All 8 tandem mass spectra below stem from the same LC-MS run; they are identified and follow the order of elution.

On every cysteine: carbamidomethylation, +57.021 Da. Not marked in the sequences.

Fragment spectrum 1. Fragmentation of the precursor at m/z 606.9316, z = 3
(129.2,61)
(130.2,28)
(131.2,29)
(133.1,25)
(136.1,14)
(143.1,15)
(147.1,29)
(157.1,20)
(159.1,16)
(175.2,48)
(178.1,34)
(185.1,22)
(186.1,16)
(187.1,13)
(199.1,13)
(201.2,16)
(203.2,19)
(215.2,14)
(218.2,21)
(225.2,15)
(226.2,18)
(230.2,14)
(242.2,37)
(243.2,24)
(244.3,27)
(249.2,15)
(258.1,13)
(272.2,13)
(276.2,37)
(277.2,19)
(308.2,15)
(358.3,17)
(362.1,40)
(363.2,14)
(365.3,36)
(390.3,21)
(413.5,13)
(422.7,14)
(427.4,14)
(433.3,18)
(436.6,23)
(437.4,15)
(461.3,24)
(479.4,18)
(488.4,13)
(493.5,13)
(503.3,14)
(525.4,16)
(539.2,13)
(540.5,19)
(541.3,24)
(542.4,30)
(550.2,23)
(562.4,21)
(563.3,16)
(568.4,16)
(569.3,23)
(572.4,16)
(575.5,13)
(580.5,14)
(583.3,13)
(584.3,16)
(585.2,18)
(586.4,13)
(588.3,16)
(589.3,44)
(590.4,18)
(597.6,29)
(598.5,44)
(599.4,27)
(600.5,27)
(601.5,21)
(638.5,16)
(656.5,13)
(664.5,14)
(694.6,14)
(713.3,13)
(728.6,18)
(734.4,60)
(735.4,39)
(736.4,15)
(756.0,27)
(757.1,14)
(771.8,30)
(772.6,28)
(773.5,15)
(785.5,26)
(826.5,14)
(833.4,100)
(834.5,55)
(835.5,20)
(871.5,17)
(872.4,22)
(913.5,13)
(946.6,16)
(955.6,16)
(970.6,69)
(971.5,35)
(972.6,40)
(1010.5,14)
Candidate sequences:
1. DCSKEDHLSECVGGPK as its M+1 isotope (0.99)
Ions assigned:
147.1  y1
244.3  y2
358.3  y4
833.4  y8
946.6  y9
542.4  y10^2
362.1  y10^3
664.5  y12^2
728.6  y13^2
276.2  b2
872.4  b7
493.5  b8^2
129.2  y1-18
258.1  b2-18
834.5  y8+i

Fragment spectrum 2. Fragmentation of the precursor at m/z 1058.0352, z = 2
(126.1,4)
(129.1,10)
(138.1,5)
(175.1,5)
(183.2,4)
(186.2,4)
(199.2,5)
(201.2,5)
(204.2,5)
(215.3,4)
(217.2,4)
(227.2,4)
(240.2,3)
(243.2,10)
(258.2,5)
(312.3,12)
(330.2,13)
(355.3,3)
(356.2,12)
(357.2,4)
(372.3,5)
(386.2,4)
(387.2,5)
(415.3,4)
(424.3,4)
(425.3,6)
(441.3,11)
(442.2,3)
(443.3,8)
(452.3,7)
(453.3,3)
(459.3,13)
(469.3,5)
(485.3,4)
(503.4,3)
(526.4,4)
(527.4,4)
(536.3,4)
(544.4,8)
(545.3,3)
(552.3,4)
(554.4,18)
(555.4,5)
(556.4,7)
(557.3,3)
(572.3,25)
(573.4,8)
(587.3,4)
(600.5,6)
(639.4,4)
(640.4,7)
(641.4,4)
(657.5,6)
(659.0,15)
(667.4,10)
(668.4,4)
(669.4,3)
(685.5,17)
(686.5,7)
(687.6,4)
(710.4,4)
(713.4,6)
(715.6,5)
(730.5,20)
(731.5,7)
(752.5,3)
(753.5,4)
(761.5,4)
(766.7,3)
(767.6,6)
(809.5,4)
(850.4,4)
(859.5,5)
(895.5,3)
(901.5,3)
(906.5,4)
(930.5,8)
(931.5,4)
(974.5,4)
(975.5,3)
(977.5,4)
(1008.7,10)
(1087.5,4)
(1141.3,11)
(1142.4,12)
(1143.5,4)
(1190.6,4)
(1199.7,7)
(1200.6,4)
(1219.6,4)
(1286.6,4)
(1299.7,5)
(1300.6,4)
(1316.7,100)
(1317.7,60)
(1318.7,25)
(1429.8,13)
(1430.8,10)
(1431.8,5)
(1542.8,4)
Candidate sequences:
1. LSELEIIPCEAEPCGLKR as its M+1 isotope (0.99)
Ions assigned:
175.1  y1
730.5  y6
859.5  y7
930.5  y8
1219.6  y10
1316.7  y11
659.0  y11^2
1429.8  y12
1542.8  y13
201.2  b2
330.2  b3
443.3  b4
572.3  b5
685.5  b6
713.4  y6-17
1299.7  y11-17
183.2  b2-18
312.3  b3-18
425.3  b4-18
554.4  b5-18
667.4  b6-18
415.3  a4
544.4  a5
657.5  a6
573.4  b5+i
668.4  b6-18+i
686.5  b6+i
731.5  y6+i
931.5  y8+i
1300.6  y11-17+i
1317.7  y11+i
1430.8  y12+i

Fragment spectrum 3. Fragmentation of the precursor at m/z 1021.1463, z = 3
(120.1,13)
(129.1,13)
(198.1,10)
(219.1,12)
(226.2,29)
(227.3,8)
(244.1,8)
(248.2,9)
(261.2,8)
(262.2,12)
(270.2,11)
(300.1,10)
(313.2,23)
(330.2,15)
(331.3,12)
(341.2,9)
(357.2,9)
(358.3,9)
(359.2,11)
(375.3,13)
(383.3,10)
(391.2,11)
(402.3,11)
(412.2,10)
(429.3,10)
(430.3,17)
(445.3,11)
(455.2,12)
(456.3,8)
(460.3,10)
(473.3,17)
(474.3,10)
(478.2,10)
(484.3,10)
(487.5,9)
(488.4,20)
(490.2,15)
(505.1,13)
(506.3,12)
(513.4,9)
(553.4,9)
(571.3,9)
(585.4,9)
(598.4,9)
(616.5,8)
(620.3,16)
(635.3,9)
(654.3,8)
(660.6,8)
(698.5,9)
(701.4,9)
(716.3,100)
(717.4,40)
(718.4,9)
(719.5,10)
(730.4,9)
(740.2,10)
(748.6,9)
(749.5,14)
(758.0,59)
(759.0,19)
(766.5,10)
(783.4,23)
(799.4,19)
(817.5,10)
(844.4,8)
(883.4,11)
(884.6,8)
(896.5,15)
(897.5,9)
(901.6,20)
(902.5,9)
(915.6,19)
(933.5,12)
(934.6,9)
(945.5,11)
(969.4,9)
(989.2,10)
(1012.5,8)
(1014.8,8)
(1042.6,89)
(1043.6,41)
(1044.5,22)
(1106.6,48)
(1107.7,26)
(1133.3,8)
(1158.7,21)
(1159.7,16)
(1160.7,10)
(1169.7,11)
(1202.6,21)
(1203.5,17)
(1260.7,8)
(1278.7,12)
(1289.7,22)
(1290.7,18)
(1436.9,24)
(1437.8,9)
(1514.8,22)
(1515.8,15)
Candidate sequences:
1. TTQVTEQLLSCDGLPQSCPTQPEVESR as its M+1 isotope (0.99)
Ions assigned:
262.2  y2
391.2  y3
490.2  y4
716.3  y6
844.4  y7
945.5  y8
1042.6  y9
1202.6  y10
1289.7  y11
1514.8  y13
758.0  y13^2
430.3  b4
901.6  b8
513.4  b5-18
402.3  a4
473.3  y4-17 or y8^2
902.5  b8+i
1043.6  y9+i
1203.5  y10+i
1290.7  y11+i
1515.8  y13+i

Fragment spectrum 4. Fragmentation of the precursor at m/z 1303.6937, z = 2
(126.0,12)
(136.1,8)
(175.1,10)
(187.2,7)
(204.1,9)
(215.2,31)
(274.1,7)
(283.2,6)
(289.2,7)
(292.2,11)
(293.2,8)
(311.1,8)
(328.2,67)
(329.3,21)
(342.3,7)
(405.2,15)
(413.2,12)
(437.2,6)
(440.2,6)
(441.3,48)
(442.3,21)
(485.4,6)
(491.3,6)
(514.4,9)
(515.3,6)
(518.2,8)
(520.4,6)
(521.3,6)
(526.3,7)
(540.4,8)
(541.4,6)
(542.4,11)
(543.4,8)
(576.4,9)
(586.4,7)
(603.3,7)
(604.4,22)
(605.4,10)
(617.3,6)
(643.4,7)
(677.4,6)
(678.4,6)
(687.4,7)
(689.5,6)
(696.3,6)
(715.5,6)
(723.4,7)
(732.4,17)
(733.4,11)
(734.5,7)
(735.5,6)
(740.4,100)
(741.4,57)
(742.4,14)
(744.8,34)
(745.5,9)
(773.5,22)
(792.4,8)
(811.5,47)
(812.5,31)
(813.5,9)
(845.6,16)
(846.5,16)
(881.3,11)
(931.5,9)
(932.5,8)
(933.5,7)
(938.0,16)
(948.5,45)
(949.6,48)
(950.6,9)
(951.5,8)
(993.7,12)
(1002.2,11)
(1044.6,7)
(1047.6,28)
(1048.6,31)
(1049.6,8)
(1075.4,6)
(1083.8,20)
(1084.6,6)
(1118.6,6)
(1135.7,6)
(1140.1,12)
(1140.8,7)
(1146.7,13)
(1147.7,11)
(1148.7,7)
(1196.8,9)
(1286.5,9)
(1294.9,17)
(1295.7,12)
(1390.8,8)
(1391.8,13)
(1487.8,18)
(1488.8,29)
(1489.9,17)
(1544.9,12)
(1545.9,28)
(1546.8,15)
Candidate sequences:
1. DVLLYQLSEGPPFVVHAPTGPVNR as its M+1 isotope (0.90)
2. DVLLYQLSEGPPFVVHAPTGPVN[Deamidated]R (0.10)
Ions assigned (top candidate):
175.1  y1
289.2  y2
485.4  y4
542.4  y5
643.4  y6
740.4  y7
811.5  y8
948.5  y9
1047.6  y10
1146.7  y11
1390.8  y13
1487.8  y14
744.8  y14^2
1544.9  y15
215.2  b2
328.2  b3
441.3  b4
604.4  b5
732.4  b6
845.6  b7
932.5  b8
1118.6  b10
723.4  y7-17
931.5  y9-17
311.1  b3-17
586.4  b5-18
715.5  b6-17
1044.6  b9-17
187.2  a2
413.2  a4
576.4  a5
136.1  Imm-Y
605.4  b5+i
741.4  y7+i
812.5  y8+i
1147.7  y11+i

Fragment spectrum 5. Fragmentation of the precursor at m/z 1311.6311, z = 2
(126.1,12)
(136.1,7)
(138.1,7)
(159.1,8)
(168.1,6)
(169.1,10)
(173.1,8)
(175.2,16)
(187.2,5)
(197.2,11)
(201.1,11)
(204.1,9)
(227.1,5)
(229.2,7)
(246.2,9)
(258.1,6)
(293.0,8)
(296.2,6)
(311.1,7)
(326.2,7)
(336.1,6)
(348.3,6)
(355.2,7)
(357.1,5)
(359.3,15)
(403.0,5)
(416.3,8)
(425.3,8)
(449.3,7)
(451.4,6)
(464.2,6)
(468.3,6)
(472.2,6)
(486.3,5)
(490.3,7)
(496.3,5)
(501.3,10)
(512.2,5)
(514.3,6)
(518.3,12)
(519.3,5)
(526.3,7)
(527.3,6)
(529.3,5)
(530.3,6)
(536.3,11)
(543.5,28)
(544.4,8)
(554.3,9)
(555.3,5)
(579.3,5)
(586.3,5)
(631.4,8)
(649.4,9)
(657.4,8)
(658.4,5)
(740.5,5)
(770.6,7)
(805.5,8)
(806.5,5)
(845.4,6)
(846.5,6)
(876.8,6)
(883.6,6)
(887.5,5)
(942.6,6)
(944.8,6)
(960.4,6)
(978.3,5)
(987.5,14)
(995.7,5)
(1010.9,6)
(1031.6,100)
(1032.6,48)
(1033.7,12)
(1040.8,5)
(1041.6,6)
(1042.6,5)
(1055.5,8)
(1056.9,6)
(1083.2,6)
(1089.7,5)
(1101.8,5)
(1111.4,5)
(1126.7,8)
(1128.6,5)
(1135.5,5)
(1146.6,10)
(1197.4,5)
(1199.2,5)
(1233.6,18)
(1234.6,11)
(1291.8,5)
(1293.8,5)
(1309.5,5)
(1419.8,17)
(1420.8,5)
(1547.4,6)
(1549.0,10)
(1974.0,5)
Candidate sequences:
1. SLGYDLPVVEEGESDPEFDAIIAR as its M+1 isotope (0.99)
Ions assigned:
175.2  y1
246.2  y2
359.3  y3
472.2  y4
543.5  y5
658.4  y6
805.5  y7
1031.6  y9
1146.6  y10
1233.6  y11
1419.8  y13
987.5  y18^2
201.1  b2
258.1  b3
536.3  b5
649.4  b6
845.4  b8
229.2  y2-17
526.3  y5-17
1128.6  y10-18
518.3  b5-18
631.4  b6-18
1055.5  b10-18
136.1  Imm-Y
519.3  b5-18+i
544.4  y5+i
806.5  y7+i
1032.6  y9+i
1234.6  y11+i
1420.8  y13+i

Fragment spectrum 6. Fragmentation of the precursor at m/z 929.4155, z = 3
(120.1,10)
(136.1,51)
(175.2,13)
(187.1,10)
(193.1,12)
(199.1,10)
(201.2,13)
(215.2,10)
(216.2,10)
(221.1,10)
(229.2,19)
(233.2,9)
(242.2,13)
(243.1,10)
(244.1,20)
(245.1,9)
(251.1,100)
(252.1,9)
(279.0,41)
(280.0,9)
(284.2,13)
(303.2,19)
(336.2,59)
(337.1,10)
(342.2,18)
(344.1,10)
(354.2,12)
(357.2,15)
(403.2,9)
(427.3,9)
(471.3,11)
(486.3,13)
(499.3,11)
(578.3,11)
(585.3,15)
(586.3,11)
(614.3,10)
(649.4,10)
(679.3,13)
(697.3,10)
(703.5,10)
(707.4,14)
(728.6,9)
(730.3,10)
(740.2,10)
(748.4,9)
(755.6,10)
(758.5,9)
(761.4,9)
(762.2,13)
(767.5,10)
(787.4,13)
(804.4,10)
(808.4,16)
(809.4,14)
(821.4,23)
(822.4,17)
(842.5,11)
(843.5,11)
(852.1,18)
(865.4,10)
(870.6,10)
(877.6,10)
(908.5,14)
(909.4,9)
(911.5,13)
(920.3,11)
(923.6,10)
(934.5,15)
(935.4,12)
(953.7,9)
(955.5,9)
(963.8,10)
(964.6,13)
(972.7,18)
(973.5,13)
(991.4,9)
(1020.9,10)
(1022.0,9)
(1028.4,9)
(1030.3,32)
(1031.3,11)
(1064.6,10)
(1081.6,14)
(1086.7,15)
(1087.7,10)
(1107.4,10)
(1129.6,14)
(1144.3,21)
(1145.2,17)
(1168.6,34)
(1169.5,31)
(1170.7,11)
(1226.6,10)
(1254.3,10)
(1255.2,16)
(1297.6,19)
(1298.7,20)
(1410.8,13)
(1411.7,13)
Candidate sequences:
1. DYGYDIDQLEYLESFINECDRK as its M+1 isotope (0.99)
Ions assigned:
303.2  y2
578.3  y4
707.4  y5
821.4  y6
934.5  y7
1081.6  y8
1168.6  y9
1297.6  y10
1410.8  y11
787.4  y12^2
852.1  y13^2
908.5  y14^2
972.7  y15^2
1030.3  y16^2
1086.7  y17^2
1144.3  y18^2
1254.3  y20^2
279.0  b2
336.2  b3
499.3  b4
614.3  b5
804.4  y6-17
1064.6  y8-17
251.1  a2
120.1  Imm-F
136.1  Imm-Y
1169.5  y9+i
1298.7  y10+i
1411.7  y11+i

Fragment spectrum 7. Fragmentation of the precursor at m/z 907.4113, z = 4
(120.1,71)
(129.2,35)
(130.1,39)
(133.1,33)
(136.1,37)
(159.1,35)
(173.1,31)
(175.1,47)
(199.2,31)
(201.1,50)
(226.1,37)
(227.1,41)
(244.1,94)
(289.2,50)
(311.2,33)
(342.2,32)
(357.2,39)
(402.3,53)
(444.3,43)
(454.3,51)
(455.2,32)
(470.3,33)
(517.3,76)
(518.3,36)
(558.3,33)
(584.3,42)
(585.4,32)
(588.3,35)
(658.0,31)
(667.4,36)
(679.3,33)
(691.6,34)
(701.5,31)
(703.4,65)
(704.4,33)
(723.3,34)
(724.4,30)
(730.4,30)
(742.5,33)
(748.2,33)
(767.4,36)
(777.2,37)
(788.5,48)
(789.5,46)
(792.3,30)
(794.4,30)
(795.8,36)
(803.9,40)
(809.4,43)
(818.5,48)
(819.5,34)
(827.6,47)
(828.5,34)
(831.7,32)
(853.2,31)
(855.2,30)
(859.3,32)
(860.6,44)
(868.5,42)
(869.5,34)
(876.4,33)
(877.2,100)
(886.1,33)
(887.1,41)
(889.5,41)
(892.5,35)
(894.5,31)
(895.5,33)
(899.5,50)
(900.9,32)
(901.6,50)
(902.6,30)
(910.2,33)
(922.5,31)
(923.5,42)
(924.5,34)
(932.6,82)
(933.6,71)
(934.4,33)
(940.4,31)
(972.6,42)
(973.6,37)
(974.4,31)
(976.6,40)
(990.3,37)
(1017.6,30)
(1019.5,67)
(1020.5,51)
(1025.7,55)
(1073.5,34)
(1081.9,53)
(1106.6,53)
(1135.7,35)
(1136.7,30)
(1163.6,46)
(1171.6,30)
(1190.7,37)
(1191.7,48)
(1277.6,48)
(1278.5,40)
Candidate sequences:
1. ENIDLQNIIDKVQTEFQCCGGGSSNDWDINR as its M+1 isotope (0.95)
Ions assigned:
175.1  y1
289.2  y2
402.3  y3
517.3  y4
703.4  y5
818.5  y6
932.6  y7
1019.5  y8
1106.6  y9
1163.6  y10
1277.6  y12
244.1  b2
357.2  b3
120.1  Imm-F
159.1  Imm-W
518.3  y4+i
704.4  y5+i
1020.5  y8+i
1278.5  y12+i

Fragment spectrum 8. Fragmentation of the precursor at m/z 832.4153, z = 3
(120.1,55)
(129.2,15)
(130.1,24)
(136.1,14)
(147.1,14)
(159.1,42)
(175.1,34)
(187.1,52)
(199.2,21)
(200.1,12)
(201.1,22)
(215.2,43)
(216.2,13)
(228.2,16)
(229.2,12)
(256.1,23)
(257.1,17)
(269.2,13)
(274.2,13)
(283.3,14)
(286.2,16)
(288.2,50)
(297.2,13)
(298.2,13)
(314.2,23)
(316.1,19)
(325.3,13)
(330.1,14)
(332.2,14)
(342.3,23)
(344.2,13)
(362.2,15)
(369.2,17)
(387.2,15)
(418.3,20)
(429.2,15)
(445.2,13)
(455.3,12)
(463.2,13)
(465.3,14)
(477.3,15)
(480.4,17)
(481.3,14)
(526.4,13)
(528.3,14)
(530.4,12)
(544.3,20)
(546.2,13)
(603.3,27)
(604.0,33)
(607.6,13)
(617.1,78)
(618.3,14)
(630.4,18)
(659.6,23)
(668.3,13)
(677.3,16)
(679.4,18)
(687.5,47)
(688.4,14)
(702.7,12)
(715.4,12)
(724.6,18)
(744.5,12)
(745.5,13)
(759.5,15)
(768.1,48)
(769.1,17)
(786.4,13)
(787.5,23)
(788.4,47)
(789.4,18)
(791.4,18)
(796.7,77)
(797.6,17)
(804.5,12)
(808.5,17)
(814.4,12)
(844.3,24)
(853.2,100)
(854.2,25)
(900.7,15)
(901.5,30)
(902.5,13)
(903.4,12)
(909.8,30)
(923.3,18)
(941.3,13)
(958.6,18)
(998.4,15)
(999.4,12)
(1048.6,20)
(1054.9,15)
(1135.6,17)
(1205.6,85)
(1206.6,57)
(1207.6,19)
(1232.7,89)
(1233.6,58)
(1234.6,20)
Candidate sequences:
1. WSLLDTLMSEIPGKDNYAGDLR as its M+1 isotope (0.99)
Ions assigned:
175.1  y1
288.2  y2
808.5  y7
923.3  y8
1205.6  y11
603.3  y11^2
724.6  y13^2
768.1  y14^2
274.2  b2
387.2  b3
786.4  b14^2
677.3  y6-17
256.1  b2-18
369.2  b3-18
136.1  Imm-Y
159.1  Imm-W
1206.6  y11+i

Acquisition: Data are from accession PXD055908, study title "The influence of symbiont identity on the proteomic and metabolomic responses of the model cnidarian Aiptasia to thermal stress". Taxonomy: Exaiptasia diaphana. Conditions of this sample: material: host tissue fraction (symbionts removed). The peptides result from digestion with trypsin. Fragmentation was carried out by HCD, with Orbitrap Fusion Lumos as the instrument. Expect fragment mass errors of up to 0.5 m/z.